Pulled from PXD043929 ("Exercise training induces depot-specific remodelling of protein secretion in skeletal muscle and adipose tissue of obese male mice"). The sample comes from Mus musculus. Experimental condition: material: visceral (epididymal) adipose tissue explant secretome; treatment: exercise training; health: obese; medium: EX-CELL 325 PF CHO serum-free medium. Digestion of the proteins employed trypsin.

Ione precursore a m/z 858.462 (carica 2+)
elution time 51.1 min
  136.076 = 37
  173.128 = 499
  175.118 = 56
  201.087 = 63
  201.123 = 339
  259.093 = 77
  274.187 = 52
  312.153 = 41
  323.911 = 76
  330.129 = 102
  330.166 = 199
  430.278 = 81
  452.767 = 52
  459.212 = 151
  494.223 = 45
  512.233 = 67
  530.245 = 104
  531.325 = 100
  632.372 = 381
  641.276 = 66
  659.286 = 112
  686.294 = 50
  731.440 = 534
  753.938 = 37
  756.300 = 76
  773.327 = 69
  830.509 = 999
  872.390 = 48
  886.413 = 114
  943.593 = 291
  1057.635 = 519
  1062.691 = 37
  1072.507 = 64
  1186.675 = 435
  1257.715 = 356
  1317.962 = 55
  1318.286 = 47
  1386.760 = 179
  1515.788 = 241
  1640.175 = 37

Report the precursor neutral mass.
1714.909 Da. Working: subtract the proton mass 1.00728 from the m/z, then multiply by 2.

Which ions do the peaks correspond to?
175.118: y1; 274.187: y2; 430.278: y4; 531.325: y5; 632.372: y6; 731.440: y7; 830.509: y8; 943.593: y9; 1057.635: y10; 1186.675: y11; 1257.715: y12; 1386.760: y13; 1515.788: y14; 201.123: b2; 330.166: b3; 459.212: b4; 530.245: b5; 659.286: b6; 773.327: b7; 886.413: b8; 312.153: b3-H2O; 512.233: b5-H2O; 641.276: b6-H2O; 756.300: b7-NH3; 173.128: a2; 201.087: int EA; 259.093: int EE; 330.129: int EEA

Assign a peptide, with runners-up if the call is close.
TVEEAENIVVTTGVVR - secure

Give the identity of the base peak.
The peak at m/z 830.509 is the ion y8, which here means the last 8 residues (VVTTGVVR), charge 1+.

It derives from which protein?
Gamma-synuclein (Sncg, Q9Z0F7), residues 81 to 96.

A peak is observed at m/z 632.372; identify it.
The m/z 632.372 peak is y6, meaning the last 6 residues (TTGVVR), charge 1+.